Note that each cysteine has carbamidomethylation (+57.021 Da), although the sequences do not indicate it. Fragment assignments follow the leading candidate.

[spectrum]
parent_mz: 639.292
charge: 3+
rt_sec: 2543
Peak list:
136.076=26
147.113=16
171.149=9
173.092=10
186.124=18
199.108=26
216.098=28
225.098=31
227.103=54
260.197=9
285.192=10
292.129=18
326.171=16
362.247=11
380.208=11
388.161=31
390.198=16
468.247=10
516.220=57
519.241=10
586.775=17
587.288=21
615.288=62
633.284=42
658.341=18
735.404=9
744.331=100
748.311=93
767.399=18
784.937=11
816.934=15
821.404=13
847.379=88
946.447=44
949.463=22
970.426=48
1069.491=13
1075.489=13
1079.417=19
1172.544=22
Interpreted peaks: 147.11 is y1 +K; 390.20 is y3 +NE; 519.24 is y4 +E; 633.28 is y5 +N; 748.31 is y6 +D; 847.38 is y7 +V; 946.45 is y8 +V; 1075.49 is y9 +E; 1172.54 is y10 +P; 586.78 is y10 2+; 225.10 is b2 +SH; 388.16 is b3 +Y; 516.22 is b4 +Q; 615.29 is b5 +V; 744.33 is b6 +E; 970.43 is b8 +PE; 1069.49 is b9 +V; 199.11 is int. EP-CO; 227.10 is int. EP; 292.13 is int. YQ; 326.17 is int. VEP; 136.08 is Imm-Y
ID: SHYQVEPEVVDNENEK
Match probability: 0.99
Taxon: Segatella baroniae

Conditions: Taxonomy: Segatella baroniae B14. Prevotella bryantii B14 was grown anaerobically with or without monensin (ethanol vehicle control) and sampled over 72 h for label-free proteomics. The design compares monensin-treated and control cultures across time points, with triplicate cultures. Experimental condition: strain: B14; material: cells; medium: M2-B. The peptides result from digestion with trypsin. Spectra from Q Exactive HF, fragmentation method HCD.